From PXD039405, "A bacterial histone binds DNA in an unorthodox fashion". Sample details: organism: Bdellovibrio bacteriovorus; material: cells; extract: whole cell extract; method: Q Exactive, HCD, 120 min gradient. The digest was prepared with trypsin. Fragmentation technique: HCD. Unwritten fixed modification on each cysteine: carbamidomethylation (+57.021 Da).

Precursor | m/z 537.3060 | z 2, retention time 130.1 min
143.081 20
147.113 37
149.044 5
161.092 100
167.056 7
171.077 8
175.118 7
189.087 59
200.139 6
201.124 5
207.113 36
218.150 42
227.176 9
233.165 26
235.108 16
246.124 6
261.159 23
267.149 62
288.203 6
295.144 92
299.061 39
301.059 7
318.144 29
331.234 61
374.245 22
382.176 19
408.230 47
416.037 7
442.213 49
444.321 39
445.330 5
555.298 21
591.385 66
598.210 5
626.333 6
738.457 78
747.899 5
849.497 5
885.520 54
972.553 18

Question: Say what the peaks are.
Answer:
y1 +K 147.113
y2 +A 218.150
y3 +L 331.234
y4 +I 444.321
y5 +F 591.385
y6 +F 738.457
y7 +F 885.520
y8 +S 972.553
b2 +TS 189.087
y2-18 200.139
y2-17 201.124
b2-18 171.077
b3-18 318.144
a2 161.092
int(SF-28) 207.113
int(IL) 227.176
int(FI-28) 233.165
int(SF) 235.108
int(FI) 261.159
int(FF-28) 267.149
int(FF) 295.144
int(FIL) 374.245
int(SFF) 382.176
int(FFI) 408.230
int(FFF) 442.213
int(FFFI) 555.298

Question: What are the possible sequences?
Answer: TSFFFILAK
Conf.: confident

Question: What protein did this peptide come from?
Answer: Transcription elongation factor GreA/GreB C-terminal domain-containing protein (B9G79_01420, A0A1Z3N4B5, Bdellovibrio bacteriovorus), residues 99 to 107.